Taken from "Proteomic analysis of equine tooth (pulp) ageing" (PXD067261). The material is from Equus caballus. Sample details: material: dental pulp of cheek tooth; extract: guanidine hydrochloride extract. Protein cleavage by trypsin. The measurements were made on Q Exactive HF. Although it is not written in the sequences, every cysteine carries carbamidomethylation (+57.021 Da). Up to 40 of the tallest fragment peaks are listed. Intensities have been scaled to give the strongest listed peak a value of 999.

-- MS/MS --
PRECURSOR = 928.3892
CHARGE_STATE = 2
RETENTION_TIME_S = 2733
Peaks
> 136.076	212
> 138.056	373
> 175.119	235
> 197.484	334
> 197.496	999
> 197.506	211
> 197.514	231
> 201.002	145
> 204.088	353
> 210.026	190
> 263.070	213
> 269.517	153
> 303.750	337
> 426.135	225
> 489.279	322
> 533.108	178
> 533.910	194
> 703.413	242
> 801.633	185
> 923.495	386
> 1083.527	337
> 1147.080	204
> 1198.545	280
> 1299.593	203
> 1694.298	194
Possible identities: {"YDM(+15.99)MTDCGYTISQVR": 0.95}
Mods: oxidation on M3; Formula: C76H118N20O28S3; Precursor error: +2.8 ppm; Bonds covered: 8 of 14; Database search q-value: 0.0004; Protein's organism: Equus caballus; Observed mass: 1854.764 Da; Residues the ladder does not order: Y1-M3, G8-Y9, T10-I11, S12-V14
Peak annotations: y(1) (175.119) | y(4) (489.279) | y(6) (703.413) | y(8) (923.495) | y(9) (1083.527) | y(10) (1198.545) | y(11) (1299.593) | b(3) (426.135) | Y immonium (136.076)